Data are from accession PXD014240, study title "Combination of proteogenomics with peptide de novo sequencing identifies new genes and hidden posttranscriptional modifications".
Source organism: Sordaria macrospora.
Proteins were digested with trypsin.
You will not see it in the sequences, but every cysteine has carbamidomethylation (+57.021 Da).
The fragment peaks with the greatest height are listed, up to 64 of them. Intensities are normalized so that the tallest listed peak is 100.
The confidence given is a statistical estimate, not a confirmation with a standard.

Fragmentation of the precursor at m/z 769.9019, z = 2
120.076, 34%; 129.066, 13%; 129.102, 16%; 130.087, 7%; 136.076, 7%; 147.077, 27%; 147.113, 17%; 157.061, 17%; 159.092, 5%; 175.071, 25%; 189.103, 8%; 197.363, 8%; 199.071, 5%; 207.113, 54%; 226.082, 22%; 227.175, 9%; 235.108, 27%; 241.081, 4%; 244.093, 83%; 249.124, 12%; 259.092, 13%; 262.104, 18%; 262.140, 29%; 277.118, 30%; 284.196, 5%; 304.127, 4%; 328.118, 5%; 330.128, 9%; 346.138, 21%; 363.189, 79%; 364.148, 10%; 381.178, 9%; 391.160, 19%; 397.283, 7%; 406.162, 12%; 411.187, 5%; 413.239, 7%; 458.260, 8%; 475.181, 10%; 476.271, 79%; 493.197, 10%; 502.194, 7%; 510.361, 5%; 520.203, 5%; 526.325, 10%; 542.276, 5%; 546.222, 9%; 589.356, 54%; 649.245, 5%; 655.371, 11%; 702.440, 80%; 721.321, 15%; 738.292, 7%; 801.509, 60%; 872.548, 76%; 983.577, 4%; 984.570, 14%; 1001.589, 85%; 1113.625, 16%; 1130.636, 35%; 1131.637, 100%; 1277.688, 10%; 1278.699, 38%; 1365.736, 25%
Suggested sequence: SSSFEEAVLLLTDK
Probability: 99%
Modifications: none; Calculated monoisotopic mass: 1537.7876 Da; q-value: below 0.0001; Order not fixed by the main ion series: none
Assigned peaks:
y1-H2O 129.102
y1-NH3 130.087
a2 147.077
y1 147.113
b2-H2O 157.061
b2 175.071
int. SF-CO 207.113
int. LL 227.175
int. SF 235.108
int. EE-H2O 241.081
b3-H2O 244.093
int. FE-CO 249.124
int. EE 259.092
b3 262.104
y2 262.140
int. FE 277.118
int. AVL 284.196
int. EEA 330.128
int. SFE-H2O 346.138
y3 363.189
int. SFE 364.148
b4-H2O 391.160
int. AVLL 397.283
int. FEE 406.162
int. EAVL 413.239
y4-H2O 458.260
y4 476.271
int. SFEE 493.197
b5-H2O 520.203
y5 589.356
b6-H2O 649.245
y6 702.440
b7 738.292
y7 801.509
y8 872.548
y9-H2O 983.577
y9-NH3 984.570
y9 1001.589
y10 1130.636